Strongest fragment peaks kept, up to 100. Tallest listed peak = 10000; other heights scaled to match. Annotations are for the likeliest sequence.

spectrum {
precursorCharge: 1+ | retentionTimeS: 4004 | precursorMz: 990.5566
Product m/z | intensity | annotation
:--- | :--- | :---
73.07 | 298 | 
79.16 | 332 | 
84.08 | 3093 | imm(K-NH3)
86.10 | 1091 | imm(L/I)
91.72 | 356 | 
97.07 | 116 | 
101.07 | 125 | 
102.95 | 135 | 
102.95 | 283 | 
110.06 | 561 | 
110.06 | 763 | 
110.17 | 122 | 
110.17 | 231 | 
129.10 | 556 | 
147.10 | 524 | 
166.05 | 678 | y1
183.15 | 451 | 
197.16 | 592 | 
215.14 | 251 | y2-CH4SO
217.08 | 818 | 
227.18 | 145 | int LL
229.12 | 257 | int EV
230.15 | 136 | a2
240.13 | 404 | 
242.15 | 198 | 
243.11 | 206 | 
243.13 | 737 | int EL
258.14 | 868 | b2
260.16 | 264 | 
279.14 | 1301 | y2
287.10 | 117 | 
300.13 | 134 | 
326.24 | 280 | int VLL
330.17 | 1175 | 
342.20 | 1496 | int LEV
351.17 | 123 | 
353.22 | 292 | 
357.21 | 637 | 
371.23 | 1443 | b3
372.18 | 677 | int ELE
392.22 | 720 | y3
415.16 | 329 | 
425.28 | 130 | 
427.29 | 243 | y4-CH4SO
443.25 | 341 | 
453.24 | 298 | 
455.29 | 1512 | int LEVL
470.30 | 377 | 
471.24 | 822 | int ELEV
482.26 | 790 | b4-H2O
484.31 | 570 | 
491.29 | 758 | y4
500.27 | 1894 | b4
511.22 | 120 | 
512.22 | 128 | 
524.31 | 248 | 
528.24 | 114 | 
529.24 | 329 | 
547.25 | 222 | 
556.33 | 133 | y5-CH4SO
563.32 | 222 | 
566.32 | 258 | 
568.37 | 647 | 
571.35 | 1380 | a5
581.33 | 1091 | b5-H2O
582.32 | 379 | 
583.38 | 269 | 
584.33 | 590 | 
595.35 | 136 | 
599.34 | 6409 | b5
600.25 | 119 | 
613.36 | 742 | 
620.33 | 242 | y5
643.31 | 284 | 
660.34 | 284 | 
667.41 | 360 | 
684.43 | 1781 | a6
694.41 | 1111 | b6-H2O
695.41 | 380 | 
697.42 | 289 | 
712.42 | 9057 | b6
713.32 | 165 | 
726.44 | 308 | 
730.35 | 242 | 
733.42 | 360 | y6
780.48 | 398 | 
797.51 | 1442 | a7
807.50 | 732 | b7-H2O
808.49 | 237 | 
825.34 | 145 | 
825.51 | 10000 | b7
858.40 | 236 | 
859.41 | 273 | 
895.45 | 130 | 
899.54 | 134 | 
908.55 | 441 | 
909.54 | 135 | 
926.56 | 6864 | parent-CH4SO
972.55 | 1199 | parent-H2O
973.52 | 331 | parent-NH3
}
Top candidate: KELEVLLM(ox), almost certain
Modified residues: oxidation on M8 | Formula: C44H79N9O14S | Organism: Homo sapiens | Precursor neutral mass: 989.549 Da

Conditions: Organism of origin: Homo sapiens. The sample: strain: HMy2.C1R transfected with HLA-B*40:02; material: B lymphoblastoid cells; extract: HLA class I-bound peptides (W6/32 immunoaffinity, acid elution). Take into account that no protease digestion was applied to these peptides. MS2 spectra: HCD, acquired on Q Exactive.